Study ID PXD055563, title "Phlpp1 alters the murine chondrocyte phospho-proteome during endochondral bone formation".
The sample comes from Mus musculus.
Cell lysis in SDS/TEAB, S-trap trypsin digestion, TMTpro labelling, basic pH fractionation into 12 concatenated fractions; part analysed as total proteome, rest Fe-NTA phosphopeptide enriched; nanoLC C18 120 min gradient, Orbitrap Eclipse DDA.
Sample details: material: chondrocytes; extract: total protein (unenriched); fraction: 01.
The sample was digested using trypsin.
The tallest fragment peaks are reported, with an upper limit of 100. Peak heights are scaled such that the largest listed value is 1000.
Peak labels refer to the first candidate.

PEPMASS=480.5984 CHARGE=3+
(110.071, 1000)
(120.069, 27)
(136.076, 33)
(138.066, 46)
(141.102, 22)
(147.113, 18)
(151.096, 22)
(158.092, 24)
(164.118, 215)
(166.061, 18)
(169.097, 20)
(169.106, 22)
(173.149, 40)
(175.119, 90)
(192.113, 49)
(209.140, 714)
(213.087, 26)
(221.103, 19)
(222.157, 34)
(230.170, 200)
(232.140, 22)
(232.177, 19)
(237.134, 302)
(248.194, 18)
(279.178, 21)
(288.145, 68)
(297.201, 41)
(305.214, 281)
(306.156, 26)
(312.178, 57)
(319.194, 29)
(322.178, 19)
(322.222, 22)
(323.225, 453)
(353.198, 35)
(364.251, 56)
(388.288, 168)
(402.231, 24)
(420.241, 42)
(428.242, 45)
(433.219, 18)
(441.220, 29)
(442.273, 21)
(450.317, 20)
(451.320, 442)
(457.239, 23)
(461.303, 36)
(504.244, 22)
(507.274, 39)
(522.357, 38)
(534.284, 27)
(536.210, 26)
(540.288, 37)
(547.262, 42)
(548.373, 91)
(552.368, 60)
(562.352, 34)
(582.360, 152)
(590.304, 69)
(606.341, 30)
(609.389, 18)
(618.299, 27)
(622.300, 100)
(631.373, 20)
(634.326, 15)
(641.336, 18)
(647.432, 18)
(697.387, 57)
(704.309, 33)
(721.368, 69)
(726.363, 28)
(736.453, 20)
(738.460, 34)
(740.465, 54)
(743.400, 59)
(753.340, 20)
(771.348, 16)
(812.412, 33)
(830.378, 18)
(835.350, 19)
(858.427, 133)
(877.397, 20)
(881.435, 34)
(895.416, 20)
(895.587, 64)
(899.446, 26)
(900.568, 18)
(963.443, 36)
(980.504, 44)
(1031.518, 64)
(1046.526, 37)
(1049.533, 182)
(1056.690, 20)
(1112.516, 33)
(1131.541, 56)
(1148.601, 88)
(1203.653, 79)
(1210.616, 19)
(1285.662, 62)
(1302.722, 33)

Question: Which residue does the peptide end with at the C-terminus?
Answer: Lysine, K.

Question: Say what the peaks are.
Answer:
imm. H 110.071
tag ion 305.214
y5-H2O^2+ 441.220
b1 442.273
y1 451.320
y2 582.360
y3 697.387
b4 743.400
y4 812.412
b5 858.427
y5-H2O 881.435
y5 899.446
y6-H2O 980.504

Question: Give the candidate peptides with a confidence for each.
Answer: (tmtpro)-HVSDDMK(tmtpro)
Certainty: confident, 99%